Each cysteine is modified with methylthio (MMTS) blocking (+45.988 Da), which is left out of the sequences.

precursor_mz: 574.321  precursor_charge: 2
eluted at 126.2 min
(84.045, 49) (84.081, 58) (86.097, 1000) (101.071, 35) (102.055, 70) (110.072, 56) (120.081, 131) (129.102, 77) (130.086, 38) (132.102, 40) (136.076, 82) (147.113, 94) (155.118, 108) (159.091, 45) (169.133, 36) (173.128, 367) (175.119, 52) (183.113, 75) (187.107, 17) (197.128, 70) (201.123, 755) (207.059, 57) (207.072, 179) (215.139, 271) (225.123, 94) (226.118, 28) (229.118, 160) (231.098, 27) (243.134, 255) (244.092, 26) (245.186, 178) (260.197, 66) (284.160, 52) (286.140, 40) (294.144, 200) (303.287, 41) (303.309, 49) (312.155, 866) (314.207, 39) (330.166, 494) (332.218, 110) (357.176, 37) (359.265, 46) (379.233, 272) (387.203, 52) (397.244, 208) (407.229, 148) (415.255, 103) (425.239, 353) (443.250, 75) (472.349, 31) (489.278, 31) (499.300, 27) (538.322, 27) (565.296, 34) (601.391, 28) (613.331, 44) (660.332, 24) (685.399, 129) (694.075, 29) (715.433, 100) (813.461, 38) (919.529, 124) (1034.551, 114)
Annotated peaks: 84.045: imm(E-18) | 84.081: imm(K-17) | 86.097: imm(L/I) | 102.055: imm(E) | 120.081: imm(F) | 129.102: y1-18 | 130.086: y1-17 | 147.113: y1 | 201.123: a2 | 229.118: b2 | 260.197: y2 | 286.140: b3 | 357.176: NEL internal | 359.265: y3 | 472.349: y4 | 601.391: y5 | 715.433: y6 | 919.529: y8 | 1034.551: y9
Ranked matches:
1. LDGFNELVIK - very high, 99%
Calculated monoisotopic mass: 1146.6285 Da
Matched intensity: 35%
Backbone bonds with an ion: 9 of 9
From protein: Pericentrin (Pcnt, P48725)
Protein positions: 1317-1326
Taxon: Mus musculus
Order not shown by the fragments: none

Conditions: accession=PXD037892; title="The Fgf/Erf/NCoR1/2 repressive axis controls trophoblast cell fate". Taxonomy: Mus musculus. Recorded for this sample: strain: TSGFP trophoblast stem cell line; material: trophoblast stem cells; genotype: Tbl1x-3xFlag overexpression; treatment: PD0325901; dose: 3 µM; extract: anti-FLAG co-immunoprecipitation of nuclear extract, on-bead digest; method: Q Exactive HF. The digestion used trypsin. Ions fragmented via HCD.